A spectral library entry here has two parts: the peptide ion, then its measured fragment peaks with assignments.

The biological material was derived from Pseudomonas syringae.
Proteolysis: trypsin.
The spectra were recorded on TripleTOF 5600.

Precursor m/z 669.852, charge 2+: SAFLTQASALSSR
120.077 <35> 175.117 <9> [y1] 287.149 <10> 294.176 <25> 306.141 <41> [b3] 341.014 <22>
343.012 <13> 349.184 <28> [y3] 350.138 <13> 355.064 <9> 362.203 <9> [internal FLT] 419.226 <13> [b4]
430.090 <13> 431.082 <16> 451.730 <9> [y9-H2O^2] 462.264 <9> [y4] 570.278 <11> 590.826 <16> [y11^2]
620.344 <44> [y6] 630.325 <16> [b6-H2O] 691.373 <80> [y7] 700.434 <13> 701.411 <10> 819.432 <41> [y8]
856.376 <19> 861.418 <9> 876.429 <13> 886.547 <10> 920.475 <100> [y9] 920.523 <22>
935.518 <7> 936.447 <6> 958.408 <6> 999.601 <8> 1033.550 <32> [y10] 1033.605 <13>
1049.512 <6> 1077.534 <6> 1086.582 <6> 1180.645 <13> [y11] 1182.561 <7> 1297.568 <6>
1320.698 <17> 1337.684 <46>
Match probability: 0.99

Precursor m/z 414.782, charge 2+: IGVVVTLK
171.113 <17> [b2] 256.162 <20> 260.197 <17> [y2] 270.184 <26> [b3] 282.183 <12> 298.892 <26>
300.198 <20> 316.909 <13> 329.735 <12> [y6^2] 355.237 <14> [internal GVVV] 361.249 <35> [y3] 378.826 <12>
378.880 <15> 396.878 <15> 442.302 <14> [y4-H2O] 452.290 <23> 460.315 <43> [y4] 487.319 <17>
531.310 <12> 559.377 <65> [y5] 559.391 <26> 633.415 <10> 658.434 <52> 658.465 <29>
697.464 <14> [y7-H2O] 715.447 <54> 715.455 <80> 715.462 <71> 715.470 <100> [y7] 715.477 <94>
715.485 <77> 715.508 <24> 715.515 <12> 792.647 <14> 807.433 <18> 828.556 <52> [parent]
Match probability: 0.99

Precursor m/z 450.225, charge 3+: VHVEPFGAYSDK
101.069 <5> 110.071 <4> [immonium H] 120.081 <20> [immonium F] 127.085 <9> 129.102 <5> [y1-H2O] 130.066 <5>
130.084 <4> [y1-NH3] 136.072 <9> 175.127 <5> 197.131 <4> 207.113 <4> 210.026 <15>
217.084 <4> 220.110 <6> 221.093 <4> 226.021 <4> 237.135 <24> [b2] 245.119 <6>
262.139 <8> [y2] 271.175 <4> 281.651 <4> [b5^2] 295.152 <4> 320.648 <4> [y6^2] 326.174 <8> [internal VEP]
328.191 <5> 336.202 <16> [b3] 344.014 <4> 345.004 <5> 345.225 <29> 349.172 <26> [y3]
361.155 <5> 366.177 <4> [internal HVE] 367.181 <4> 376.173 <4> 383.695 <4> [b7^2] 384.199 <4> [b7^2 isotope]
394.181 <4> [y7^2] 405.032 <15> 412.208 <4> 433.207 <4> 437.240 <8> 441.224 <5>
446.268 <28> 446.276 <4> 446.283 <15> 452.193 <5> 463.230 <9> [internal HVEP] 465.230 <21>
465.254 <34> [b4] 476.197 <4> 491.216 <5> 494.227 <4> [y4-H2O] 507.289 <5> 512.227 <24>
512.242 <26> [y4] 516.297 <6> 520.281 <4> 523.226 <4> 548.074 <4> 562.286 <19>
562.305 <28> [b5] 562.334 <5> 574.356 <4> 583.276 <18> [y5] 592.252 <9> 600.353 <10>
610.238 <4> 610.263 <20> 640.296 <100> [y6] 640.334 <4> 641.320 <9> 677.328 <6>
681.384 <5> 691.354 <4> [b6-H2O] 695.355 <19> 697.364 <5> 705.327 <8> 709.365 <14> [b6]
715.346 <4> 715.397 <7> 716.381 <10> 723.331 <12> 723.359 <8> 732.381 <6>
766.397 <25> [b7] 787.357 <8> [y7] 790.440 <4> 798.409 <5> 816.430 <12> 837.407 <6>
837.438 <8> [b8] 851.401 <7> 851.410 <11> 852.390 <6> 964.483 <8> 1021.532 <4>
1056.584 <6> 1162.557 <4> 1180.576 <7> 1331.492 <4>
Match probability: 0.99

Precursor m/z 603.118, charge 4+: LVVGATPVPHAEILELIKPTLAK
129.102 <9> [y1-H2O] 130.087 <4> [y1-NH3] 145.096 <4> 147.113 <10> [y1] 157.095 <11> [internal VG] 169.131 <7>
173.094 <6> 185.163 <73> [a2] 197.132 <7> 209.096 <4> 212.101 <5> 213.158 <59> [b2]
218.148 <6> [y2] 228.131 <5> [internal VGA] 228.145 <5> 230.116 <8> 235.113 <10> 235.123 <10>
258.146 <5> 283.180 <5> 301.187 <5> 306.156 <9> [internal PHA] 311.166 <18> 312.235 <5>
329.183 <11> [internal VGAT] 341.215 <4> 369.248 <4> [b4] 383.231 <6> 408.219 <7> 408.239 <5>
426.227 <4> 435.190 <5> 435.208 <9> 440.289 <4> [b5] 493.301 <5> 497.285 <5>
507.285 <7> 511.306 <8> 511.331 <8> [y5-H2O] 520.279 <6> 525.305 <5> 529.327 <42> [y5]
529.356 <6> 548.282 <7> [internal PHAEI] 558.687 <5> 591.285 <5> 623.715 <10> [y17^3] 624.040 <9>
631.321 <6> [internal PVPHAE] 657.430 <26> [y6] 661.361 <11> [internal PHAEIL] 662.317 <7> 669.383 <6> 693.366 <4>
694.073 <6> 700.067 <6> [y20^3] 700.419 <10> 744.397 <9> 770.517 <19> [y7] 788.470 <8> [y14^2]
790.399 <14> 837.041 <8> 837.527 <15> 868.445 <4> 883.600 <11> [y8] 886.558 <6>
903.438 <6> 903.495 <12> 920.494 <6> 935.086 <11> 935.576 <19> 938.406 <4>
986.068 <6> 986.537 <9> 1012.630 <13> [y9] 1012.652 <13> 1016.557 <6> 1016.603 <4>
1017.584 <4> 1049.619 <9> [y20^2] 1072.593 <5> 1099.612 <8> 1125.725 <6> [y10] 1126.711 <6>
1212.710 <5> 1213.687 <5> 1215.630 <7> 1238.803 <7> [y11] 1328.723 <6> 1367.883 <6>
1438.858 <7> 1438.881 <15> [y13] 1633.800 <12> 1654.971 <4> [y15-H2O] 1672.985 <100> [y15] 1869.105 <75> [y17]
1970.155 <23> [y18] 2098.245 <35> [y20] 2179.265 <17> [y21-H2O] 2197.290 <83> [y21]
Match probability: 0.99